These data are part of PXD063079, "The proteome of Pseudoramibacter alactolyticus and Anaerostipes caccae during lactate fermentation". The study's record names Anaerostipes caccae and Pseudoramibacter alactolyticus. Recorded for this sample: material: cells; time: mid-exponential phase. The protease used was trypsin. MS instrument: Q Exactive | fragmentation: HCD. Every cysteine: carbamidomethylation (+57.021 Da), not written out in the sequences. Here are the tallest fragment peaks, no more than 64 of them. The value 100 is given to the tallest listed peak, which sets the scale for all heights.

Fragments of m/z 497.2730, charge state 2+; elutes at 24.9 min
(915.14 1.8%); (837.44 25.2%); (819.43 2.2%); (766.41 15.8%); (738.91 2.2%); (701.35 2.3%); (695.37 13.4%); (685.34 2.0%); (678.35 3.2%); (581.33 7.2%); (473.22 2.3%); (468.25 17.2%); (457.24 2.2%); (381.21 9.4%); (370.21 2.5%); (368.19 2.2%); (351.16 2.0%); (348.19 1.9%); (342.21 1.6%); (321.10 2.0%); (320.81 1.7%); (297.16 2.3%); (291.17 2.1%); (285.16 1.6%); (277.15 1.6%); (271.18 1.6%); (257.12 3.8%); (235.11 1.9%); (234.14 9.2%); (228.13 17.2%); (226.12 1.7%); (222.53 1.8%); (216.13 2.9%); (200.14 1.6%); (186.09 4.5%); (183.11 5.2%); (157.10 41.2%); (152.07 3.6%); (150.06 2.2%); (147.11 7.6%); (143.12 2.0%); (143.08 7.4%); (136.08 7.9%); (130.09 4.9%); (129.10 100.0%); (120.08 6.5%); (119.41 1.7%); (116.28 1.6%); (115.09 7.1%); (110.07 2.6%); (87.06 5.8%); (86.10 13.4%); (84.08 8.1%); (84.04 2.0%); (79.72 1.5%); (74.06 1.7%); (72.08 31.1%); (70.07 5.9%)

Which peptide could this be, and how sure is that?
GVAANLSFSK, probability 99%

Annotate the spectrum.
mz,ion
147.11,y1
234.14,y2
381.21,y3
468.25,y4
581.33,y5
291.17,y5 2+
695.37,y6
348.19,y6 2+
766.41,y7
837.44,y8
157.10,b2
228.13,b3
130.09,y1-NH3
216.13,y2-H2O
678.35,y6-NH3
819.43,y8-H2O
129.10,a2
200.14,a3
115.09,int AA-CO
143.08,int AA
186.09,int AN
235.11,int SF
257.12,int AAN
370.21,int AANL
72.08,immonium V
84.08,immonium K-NH3
86.10,immonium L/I
87.06,immonium N
120.08,immonium F